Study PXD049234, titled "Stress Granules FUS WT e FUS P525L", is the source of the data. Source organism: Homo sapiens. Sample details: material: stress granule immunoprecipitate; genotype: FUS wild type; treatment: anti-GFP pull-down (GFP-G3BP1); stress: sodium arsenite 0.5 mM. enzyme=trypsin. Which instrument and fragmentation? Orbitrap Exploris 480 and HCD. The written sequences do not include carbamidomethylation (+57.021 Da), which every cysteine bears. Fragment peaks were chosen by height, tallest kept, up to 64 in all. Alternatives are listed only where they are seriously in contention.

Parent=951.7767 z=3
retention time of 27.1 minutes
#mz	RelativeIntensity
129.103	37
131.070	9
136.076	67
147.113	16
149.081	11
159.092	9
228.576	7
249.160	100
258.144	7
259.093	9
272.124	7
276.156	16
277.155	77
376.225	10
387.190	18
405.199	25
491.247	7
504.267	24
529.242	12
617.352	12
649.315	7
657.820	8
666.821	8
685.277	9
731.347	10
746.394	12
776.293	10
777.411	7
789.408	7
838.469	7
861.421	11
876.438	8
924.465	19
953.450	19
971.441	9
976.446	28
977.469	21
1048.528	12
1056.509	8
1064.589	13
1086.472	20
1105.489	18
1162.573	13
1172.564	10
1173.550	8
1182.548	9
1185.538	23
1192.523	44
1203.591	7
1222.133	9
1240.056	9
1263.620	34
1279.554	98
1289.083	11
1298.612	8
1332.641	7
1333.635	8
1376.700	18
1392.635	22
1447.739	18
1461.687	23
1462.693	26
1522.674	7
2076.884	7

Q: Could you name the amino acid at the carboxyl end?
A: K (lysine).

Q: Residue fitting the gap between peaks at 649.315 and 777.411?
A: They sit 128.096 apart, and that matches lysine (K) (residue mass 128.095).

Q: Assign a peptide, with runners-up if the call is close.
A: YLVDGTKPNAGSEEISSEDDELVEEK
ID confidence: high

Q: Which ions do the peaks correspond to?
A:
y1-H2O	129.103
imm Y	136.076
y1	147.113
a2	249.160
y2-H2O	258.144
internal EE	259.093
internal VDG	272.124
y2	276.156
b2	277.155
b3	376.225
y3-H2O	387.190
y3	405.199
b4	491.247
y4	504.267
y5	617.352
b6	649.315
b13-H2O++	657.820
b13++	666.821
b14++	731.347
y6	746.394
b7	777.411
y7	861.421
y8	976.446
y9	1105.489
y10	1192.523
b12	1203.591
y11	1279.554
y24++	1289.083
b13	1332.641
b13 isotope	1333.635
y12	1392.635
b14	1461.687
b14 isotope	1462.693

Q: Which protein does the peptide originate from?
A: Protein AATF (AATF, Q9NY61), residues 305 to 330.

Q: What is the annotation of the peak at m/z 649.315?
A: The ion b6 gives the peak at m/z 649.315; it corresponds to the first 6 residues (YLVDGT), charge 1+.